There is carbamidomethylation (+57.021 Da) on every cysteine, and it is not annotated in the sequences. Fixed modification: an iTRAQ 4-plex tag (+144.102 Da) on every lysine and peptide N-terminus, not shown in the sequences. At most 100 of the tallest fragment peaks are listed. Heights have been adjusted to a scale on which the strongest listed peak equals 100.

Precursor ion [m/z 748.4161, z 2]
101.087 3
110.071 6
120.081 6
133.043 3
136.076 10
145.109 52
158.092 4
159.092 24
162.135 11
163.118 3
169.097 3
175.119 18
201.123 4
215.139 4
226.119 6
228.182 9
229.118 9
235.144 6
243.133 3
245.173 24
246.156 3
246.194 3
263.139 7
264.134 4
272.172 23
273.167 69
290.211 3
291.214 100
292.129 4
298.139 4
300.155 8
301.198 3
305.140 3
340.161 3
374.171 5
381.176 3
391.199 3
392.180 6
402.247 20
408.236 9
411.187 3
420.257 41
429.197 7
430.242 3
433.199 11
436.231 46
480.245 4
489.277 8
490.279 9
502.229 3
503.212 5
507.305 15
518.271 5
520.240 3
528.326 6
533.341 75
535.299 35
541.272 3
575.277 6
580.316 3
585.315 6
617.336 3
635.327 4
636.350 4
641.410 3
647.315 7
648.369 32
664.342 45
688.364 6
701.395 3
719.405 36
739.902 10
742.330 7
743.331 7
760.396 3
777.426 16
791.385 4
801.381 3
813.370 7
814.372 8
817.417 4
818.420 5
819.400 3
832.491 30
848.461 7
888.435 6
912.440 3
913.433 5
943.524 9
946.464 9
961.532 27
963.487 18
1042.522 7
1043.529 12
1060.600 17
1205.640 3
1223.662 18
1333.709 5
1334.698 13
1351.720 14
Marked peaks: 136.076 imm Y; 145.109 cleaved tag; 201.123 internal-VE-28; 215.139 internal-EL-28; 229.118 internal-VE; 235.144 internal-YV-28; 243.133 internal-EL; 245.173 a1; 263.139 internal-YV; 273.167 b1; 291.214 y1; 300.155 internal-LAD; 374.171 internal-YVE-18; 392.180 internal-YVE; 402.247 y2-18; 408.236 a2; 420.257 y2; 429.197 internal-ELAD; 436.231 b2; 507.305 a3; 518.271 b3-17; 533.341 y3; 535.299 b3; 636.350 a4; 647.315 b4-17; 648.369 y4; 664.342 b4; 701.395 y5-18; 719.405 y5; 739.902 precursor-17^2; 760.396 b5-17; 777.426 b5; 832.491 y6; 848.461 b6; 943.524 y7-18; 946.464 b7-17; 961.532 y7; 963.487 b7; 1060.600 y8; 1223.662 y9
Best candidate: QYVELADLEK
Probability correct: 99%
PTMs: only the fixed ones
Monoisotopic mass: 1494.8173 Da
Precursor error: +0.2 ppm
Share of listed intensity explained: 71%
Bonds covered: 9 of 9
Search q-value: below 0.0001
Precursor neutral mass: 1494.818 Da
Order taken from the database: none

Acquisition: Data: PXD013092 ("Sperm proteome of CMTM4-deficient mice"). This sample is of Mus musculus origin. Sample conditions: material: sperm; itraq mix: Cmtm4 knockout and wild type. The protein sample was treated with trypsin for digestion. Tandem mass spectra were obtained on Q Exactive.